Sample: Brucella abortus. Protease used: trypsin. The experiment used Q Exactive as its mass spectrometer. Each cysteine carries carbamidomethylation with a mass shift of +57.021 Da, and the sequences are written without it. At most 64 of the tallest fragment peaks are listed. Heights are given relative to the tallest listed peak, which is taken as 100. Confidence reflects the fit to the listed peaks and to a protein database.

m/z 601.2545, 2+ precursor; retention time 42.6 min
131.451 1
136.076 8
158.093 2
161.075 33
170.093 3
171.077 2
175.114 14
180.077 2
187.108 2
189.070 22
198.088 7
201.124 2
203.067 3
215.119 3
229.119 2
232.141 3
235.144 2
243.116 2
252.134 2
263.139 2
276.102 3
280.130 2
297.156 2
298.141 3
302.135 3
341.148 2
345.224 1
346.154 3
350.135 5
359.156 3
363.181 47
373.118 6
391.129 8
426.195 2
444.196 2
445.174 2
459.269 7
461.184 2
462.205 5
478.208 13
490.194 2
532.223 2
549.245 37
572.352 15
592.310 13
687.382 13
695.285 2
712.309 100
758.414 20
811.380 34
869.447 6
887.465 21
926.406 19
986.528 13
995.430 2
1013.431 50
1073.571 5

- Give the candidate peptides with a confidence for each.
    GMSDVYADMGR	0.99

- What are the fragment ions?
  712.309 y6 | 1013.431 y9 | 363.181 y3 | 549.245 y5 | 811.380 y7 | 161.075 a2 | 189.070 b2 | 926.406 y8 | 478.208 y4 | 136.076 Y immonium | 391.129 b4 | 373.118 b4-H2O | 350.135 internal-YAD | 462.205 a5 | 302.135 internal-SDV | 203.067 internal-SD | 346.154 y3-NH3 | 276.102 b3 | 232.141 y2 | 461.184 y4-NH3 | 235.144 internal-VY-CO | 490.194 b5 | 158.093 y1-NH3 | 995.430 y9-H2O | 532.223 y5-NH3 | 263.139 internal-VY | 695.285 y6-NH3

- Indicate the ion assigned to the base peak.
  m/z 712.309 represents y6, namely the last 6 residues (YADMGR), charge 1+.

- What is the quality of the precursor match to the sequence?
  The calculated value is m/z 601.2524, and the resulting error is +3.4 ppm.